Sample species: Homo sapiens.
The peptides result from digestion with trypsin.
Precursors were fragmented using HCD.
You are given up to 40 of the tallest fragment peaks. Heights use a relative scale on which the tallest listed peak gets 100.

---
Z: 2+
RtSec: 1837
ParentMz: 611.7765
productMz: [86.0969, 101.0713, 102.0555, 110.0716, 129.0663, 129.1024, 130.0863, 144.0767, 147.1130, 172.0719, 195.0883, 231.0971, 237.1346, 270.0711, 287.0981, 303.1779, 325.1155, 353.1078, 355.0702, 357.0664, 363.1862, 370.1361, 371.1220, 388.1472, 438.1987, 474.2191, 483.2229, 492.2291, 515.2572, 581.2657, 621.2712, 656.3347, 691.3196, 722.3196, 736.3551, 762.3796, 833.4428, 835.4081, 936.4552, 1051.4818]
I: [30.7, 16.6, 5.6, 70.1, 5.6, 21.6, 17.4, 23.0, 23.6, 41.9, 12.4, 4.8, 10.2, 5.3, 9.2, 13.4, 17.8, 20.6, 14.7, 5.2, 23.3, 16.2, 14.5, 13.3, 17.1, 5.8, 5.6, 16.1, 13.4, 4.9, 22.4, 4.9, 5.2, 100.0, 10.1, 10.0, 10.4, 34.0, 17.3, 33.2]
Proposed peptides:
1) [Carbamyl]-QDTITEESEK (confidence 99%)
PTMs: carbamylation on the N-terminus; Calculated monoisotopic mass: 1221.5361 Da; Explained intensity: 67%; Cleavages seen: 8 of 9; Species: Homo sapiens; Observed mass: 1221.538 Da; Residues the ladder does not order: S8-E9
Assignments: {"y6+": 722.3196, "b1+": 172.0719, "y7+": 835.4081, "y9+": 1051.4818, "imm L/I": 86.0969, "y1+": 147.1130, "y3+": 363.1862, "a1+": 144.0767, "y5+": 621.2712, "y1-H2O+": 129.1024, "y1-NH3+": 130.0863, "y8+": 936.4552, "imm Q": 101.0713, "b3-H2O+": 370.1361, "y4+": 492.2291, "b3-NH3+": 371.1220, "b3+": 388.1472, "b2+": 287.0981, "y4-H2O+": 474.2191, "b4-H2O+": 483.2229, "imm E": 102.0555, "b2-NH3+": 270.0711, "internal-TE": 231.0971}